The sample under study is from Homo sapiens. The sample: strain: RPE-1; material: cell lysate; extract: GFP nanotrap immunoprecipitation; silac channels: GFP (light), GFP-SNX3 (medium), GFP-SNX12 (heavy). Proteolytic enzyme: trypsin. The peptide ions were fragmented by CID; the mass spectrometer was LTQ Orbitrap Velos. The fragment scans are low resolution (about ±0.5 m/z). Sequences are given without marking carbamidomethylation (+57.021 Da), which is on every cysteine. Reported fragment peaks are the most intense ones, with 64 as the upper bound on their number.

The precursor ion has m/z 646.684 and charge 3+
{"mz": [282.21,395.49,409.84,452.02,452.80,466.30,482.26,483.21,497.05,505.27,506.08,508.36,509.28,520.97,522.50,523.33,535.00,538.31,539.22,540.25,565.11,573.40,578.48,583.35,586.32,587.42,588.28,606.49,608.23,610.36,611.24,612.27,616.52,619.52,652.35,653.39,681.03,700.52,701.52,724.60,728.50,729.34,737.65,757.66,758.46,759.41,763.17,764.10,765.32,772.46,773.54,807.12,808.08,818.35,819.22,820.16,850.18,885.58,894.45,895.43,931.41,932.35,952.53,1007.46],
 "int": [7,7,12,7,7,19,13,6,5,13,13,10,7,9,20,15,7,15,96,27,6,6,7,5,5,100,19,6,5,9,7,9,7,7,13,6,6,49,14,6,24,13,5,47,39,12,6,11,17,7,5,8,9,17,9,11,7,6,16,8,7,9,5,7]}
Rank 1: DEDHIAHIIELLGSIPR[Label:13C(6)15N(4)], 99%
Bonds covered: 10 of 16; Species: Homo sapiens; Observed mass: 1937.030 Da; Order not fixed by the main ion series: D1-H4, I5-H7, P16-R17
Peak annotations:
m/z 587.42: b10++
m/z 539.22: y5
m/z 700.52: b12++
m/z 540.25: y5 iso1
m/z 466.30: b8++
m/z 818.35: b7
m/z 765.32: y7
m/z 894.45: y8
m/z 652.35: y6
m/z 482.26: y4
m/z 409.84: b7++
m/z 819.22: b7 iso1
m/z 895.43: y8 iso1
m/z 772.46: b14++
m/z 931.41: b8
m/z 282.21: y2
m/z 1007.46: y9
m/z 653.39: y6 iso1
m/z 497.05: b4